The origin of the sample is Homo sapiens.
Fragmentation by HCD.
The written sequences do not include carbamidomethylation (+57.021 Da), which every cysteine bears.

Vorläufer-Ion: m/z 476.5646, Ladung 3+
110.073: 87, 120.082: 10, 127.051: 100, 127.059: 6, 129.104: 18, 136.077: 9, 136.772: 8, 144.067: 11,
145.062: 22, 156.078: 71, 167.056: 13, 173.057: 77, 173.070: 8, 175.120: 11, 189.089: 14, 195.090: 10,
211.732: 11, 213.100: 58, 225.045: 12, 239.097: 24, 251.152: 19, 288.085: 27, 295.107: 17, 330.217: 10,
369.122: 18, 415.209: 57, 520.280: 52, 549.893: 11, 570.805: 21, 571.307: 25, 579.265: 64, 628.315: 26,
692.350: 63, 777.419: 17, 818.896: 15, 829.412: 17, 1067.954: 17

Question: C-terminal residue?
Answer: Histidine, i.e. H.

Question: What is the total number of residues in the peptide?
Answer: The peptide is 14 residues long.

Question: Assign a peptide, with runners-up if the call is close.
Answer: GDDTPLHLAASHGH
Conf.: 0.99

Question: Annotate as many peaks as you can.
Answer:
110.073  immonium H
173.057  b2
156.078  y1
579.265  y6
692.350  y7
213.100  y2
415.209  y8(2+)
520.280  y10(2+)
288.085  b3
628.315  y12(2+)
571.307  y11(2+) M+1
145.062  a2
570.805  y11(2+)
251.152  int. LH
829.412  y8
195.090  y2-18

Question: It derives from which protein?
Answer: Scaffold protein ILK (ILK, Q13418), residues 66 to 79.

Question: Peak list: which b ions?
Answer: b2 and b3.

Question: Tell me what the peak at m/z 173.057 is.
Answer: It is b2 at m/z 173.057: the first 2 residues (GD), charge 1+.